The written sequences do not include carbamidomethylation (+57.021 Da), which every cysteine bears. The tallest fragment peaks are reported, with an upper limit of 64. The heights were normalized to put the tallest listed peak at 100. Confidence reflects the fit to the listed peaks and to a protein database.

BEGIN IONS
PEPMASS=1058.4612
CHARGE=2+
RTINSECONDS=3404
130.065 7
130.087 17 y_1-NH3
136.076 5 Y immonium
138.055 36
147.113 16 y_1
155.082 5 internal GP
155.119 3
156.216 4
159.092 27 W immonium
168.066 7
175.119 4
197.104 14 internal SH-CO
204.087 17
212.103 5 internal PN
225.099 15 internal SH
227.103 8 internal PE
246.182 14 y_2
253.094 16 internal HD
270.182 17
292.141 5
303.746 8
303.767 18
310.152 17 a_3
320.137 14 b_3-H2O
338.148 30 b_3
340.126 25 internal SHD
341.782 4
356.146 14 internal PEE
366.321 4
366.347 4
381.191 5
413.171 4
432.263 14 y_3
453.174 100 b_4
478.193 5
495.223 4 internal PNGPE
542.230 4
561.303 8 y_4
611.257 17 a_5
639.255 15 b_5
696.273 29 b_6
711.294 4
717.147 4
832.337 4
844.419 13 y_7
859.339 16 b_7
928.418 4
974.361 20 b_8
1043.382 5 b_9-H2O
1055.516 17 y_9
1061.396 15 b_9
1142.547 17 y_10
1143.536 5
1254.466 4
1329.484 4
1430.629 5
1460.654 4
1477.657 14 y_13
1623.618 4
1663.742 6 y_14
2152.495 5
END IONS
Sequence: (ac)-ASHDWGYDSPNGPEEWVK
Confidence: near certain, 99%
Close rivals: n/a
PTMs: acetylation on the N-terminus
Calculated monoisotopic mass: 2114.8970 Da
Precursor mass error: +5.1 ppm
Intensity explained: 73%
Bonds covered: 12 of 17
Taxon: Equus caballus
Residues the ladder does not order: A1-H3, P10-N11, G12-E14

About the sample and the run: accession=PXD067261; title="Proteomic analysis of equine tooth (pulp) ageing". Organism: Equus caballus. Conditions of this sample: material: dental pulp of cheek tooth; extract: guanidine hydrochloride extract. Protein digestion was performed with trypsin. Note that the instrument was Q Exactive HF.